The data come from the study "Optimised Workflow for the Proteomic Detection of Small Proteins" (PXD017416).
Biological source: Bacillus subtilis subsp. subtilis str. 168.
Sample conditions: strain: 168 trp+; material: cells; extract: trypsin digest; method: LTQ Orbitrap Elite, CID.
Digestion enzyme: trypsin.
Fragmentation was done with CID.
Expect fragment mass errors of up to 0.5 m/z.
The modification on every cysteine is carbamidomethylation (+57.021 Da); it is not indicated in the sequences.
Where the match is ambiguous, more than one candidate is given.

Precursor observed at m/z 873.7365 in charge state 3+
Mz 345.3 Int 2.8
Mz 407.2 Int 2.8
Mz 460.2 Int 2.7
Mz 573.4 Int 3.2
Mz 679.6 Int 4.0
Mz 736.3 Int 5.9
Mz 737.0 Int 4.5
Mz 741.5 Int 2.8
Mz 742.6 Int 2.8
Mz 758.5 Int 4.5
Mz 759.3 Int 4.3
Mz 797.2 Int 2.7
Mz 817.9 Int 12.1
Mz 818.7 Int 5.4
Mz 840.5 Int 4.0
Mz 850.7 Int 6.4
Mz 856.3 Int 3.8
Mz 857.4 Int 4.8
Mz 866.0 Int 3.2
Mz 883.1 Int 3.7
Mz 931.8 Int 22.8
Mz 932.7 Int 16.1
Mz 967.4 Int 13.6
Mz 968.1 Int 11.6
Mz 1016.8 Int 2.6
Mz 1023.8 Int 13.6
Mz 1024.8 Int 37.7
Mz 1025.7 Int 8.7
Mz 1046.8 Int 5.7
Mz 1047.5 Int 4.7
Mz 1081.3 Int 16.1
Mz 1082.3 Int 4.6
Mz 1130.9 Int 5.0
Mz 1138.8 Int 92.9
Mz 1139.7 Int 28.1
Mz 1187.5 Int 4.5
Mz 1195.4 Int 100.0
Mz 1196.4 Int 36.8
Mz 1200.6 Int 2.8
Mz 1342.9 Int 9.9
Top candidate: ACIDLNAVEYNRPMEETMTFSK
Probability correct: 90%
Lower-ranked matches: none
Mods: only the fixed ones
Molecular formula: C111H175N29O38S3
Precursor mass error: +2.4 ppm
Explained intensity: 14%
Cleavages seen: 7 of 21
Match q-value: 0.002
Taxon: Bacillus subtilis
Neutral mass: 2618.188 Da
Peak annotations:
1200.6 y10+
931.8 y15++
967.4 y16++
1023.8 y17++
345.3 b3+
460.2 b4+
573.4 b5+
758.5 b7+
857.4 b8+
741.5 b7-NH3+